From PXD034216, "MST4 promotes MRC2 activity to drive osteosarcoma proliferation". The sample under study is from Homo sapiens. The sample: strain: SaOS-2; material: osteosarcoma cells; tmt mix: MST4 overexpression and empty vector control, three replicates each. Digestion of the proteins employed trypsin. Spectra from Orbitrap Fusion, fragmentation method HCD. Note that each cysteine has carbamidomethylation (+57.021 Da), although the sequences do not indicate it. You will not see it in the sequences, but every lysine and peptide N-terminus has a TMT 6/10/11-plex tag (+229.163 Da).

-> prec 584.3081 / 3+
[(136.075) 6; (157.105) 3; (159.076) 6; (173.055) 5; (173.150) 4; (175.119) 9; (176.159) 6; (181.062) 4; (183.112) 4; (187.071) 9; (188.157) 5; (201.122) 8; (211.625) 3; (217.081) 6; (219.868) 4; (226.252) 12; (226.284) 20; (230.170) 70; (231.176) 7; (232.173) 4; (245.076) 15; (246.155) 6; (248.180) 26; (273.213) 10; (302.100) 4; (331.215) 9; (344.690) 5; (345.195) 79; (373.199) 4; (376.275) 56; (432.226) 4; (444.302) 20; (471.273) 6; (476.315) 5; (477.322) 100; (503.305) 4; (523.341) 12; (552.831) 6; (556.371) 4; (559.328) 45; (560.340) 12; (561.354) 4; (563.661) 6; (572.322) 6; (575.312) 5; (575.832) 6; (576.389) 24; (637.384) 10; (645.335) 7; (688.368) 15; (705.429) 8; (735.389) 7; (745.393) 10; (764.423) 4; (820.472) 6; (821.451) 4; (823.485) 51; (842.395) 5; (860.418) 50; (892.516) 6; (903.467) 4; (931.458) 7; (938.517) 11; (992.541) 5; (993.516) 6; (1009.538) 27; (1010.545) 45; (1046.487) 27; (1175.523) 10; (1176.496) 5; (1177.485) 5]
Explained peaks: y1+ +K = 376.275 | y2+ +T = 477.322 | y3+ +V = 576.389 | y4+ +E = 705.429 | y5+ +D = 820.472 | b1+ +T = 331.215 | b2+ +I = 444.302 | b3+ +D = 559.328 | b4+ +E = 688.368 | b5+ +G = 745.393 | b6+ +D = 860.418 | b7+ +A = 931.458 | b8+ +D = 1046.487 | b9+ +E = 1175.523 | b6-H2O+ = 842.395 | DEG internal = 302.100 | tag ion = 230.170
Best match: TIDEGDADEVTK (confidence 99%)
Modifications: only the fixed ones | Intensity explained: 46% | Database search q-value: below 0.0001 | Protein match: Lysine-specific demethylase 3B (KDM3B, Q7LBC6) | Species: Homo sapiens | Measured neutral mass: 1749.902 Da | Stretches of unproven order: none